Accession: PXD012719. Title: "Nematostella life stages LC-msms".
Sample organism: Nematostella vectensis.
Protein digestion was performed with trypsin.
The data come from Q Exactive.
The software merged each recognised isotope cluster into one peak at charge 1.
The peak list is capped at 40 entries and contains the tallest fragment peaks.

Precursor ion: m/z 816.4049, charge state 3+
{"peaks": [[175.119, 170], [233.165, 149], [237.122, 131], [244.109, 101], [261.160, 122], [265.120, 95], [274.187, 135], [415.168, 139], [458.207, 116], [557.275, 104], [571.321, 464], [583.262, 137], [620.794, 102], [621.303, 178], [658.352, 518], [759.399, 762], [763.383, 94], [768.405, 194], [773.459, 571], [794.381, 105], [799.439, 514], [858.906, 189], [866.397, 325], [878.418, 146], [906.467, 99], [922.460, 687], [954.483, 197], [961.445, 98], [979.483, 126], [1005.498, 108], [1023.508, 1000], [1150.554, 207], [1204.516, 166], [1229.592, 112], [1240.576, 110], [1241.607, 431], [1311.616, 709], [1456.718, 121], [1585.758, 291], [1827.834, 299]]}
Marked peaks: 175.12 [y(1)], 233.17 [a(2)], 237.12 [TY-CO internal], 261.16 [b(2)], 265.12 [TY internal], 274.19 [y(2)], 571.32 [y(5)], 620.79 [b(10)++], 658.35 [y(6)], 759.40 [y(7)], 763.38 [b(13)++], 768.41 [b(6)], 922.46 [y(8)], 954.48 [b(7)], 1005.50 [y(9)-H2O], 1023.51 [y(9)], 1150.55 [y(20)++], 1240.58 [b(10)], 1311.62 [b(11)]
Ranked matches: {"FLIEHQWNGDAITYTSPAEVR": 0.99}
Chemical formula: C111H163N29O34 | Monoisotopic mass: 2446.1917 Da | Error: +0.5 ppm | Share of listed intensity explained: 58% | Source protein: Carbohydrate-binding domain-containing protein (NEMVEDRAFT_v1g113088, A7SC99) | Protein's organism: Nematostella vectensis | Order not fixed by the main ion series: I3-Q6, N8-D10, P17-E19